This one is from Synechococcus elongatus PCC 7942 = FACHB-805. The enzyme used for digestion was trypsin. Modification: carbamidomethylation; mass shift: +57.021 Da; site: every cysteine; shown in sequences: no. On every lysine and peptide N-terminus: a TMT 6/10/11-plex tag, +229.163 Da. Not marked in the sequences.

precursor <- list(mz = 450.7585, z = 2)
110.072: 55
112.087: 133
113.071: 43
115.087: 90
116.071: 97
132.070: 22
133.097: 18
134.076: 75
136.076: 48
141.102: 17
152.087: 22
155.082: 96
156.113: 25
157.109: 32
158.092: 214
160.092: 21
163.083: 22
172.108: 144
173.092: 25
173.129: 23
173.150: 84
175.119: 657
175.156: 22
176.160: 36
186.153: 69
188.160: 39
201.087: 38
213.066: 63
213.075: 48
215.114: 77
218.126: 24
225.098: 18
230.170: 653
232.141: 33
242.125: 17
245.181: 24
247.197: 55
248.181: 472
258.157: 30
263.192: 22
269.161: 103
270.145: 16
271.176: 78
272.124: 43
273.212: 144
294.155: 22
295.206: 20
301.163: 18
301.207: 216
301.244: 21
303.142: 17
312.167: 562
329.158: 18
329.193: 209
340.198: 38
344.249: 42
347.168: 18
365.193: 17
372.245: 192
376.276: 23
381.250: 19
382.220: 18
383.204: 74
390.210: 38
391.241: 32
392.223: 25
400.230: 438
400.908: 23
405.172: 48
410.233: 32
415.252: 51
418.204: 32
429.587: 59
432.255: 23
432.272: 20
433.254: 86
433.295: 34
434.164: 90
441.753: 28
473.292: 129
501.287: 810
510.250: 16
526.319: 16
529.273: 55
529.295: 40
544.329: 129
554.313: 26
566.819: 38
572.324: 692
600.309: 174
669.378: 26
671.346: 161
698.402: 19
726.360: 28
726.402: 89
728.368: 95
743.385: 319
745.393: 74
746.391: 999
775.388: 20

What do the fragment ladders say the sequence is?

The precursor is at m/z 450.7585, its charge is 2+, and its neutral mass is 899.502 Da.

y ions, from the C-terminus, starting at water plus a proton (19.018):
y1 175.119: +156.101 = R
y2 232.141: +57.022 = G
y3 329.193: +97.052 = P
y4 400.230: +71.037 = A
y5 529.273: +129.043 = E
y6 600.309: +71.036 = A
Difference between MH+ and the last y ion: 300.20 = A with the terminal +229.16

From the N-terminus, the b series, with one proton (1.007) as its origin:
b1 301.207: +300.200 = A with the terminal +229.16
b2 372.245: +71.038 = A
b3 501.287: +129.042 = E
b4 572.324: +71.037 = A
b5 669.378: +97.054 = P
b6 726.402: +57.024 = G
How far from the last b ion to MH+ minus water? 156.10 = R

Answer: the peptide is AAEAPGR, with calculated mass 899.503 Da.

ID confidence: confident
Peak assignments:
- immonium R-NH3, 112.09
- int. PG, 155.08
- y1-H2O, 157.11
- y1-NH3, 158.09
- int. AE-CO, 173.09
- y1, 175.12
- int. AE, 201.09
- y2-NH3, 215.11
- whole tag, 230.17
- y2, 232.14
- int. AEA, 272.12
- a1, 273.21
- b1, 301.21
- y3-NH3, 312.17
- y3, 329.19
- a2, 344.25
- b2, 372.25
- y4-H2O, 382.22
- y4-NH3, 383.20
- y4, 400.23
- precursor-H2O²⁺, 441.75
- a3, 473.29
- b3, 501.29
- y5, 529.27
- a4, 544.33
- b4-H2O, 554.31
- b4, 572.32
- y6, 600.31
- b5, 669.38
- a6, 698.40
- b6, 726.40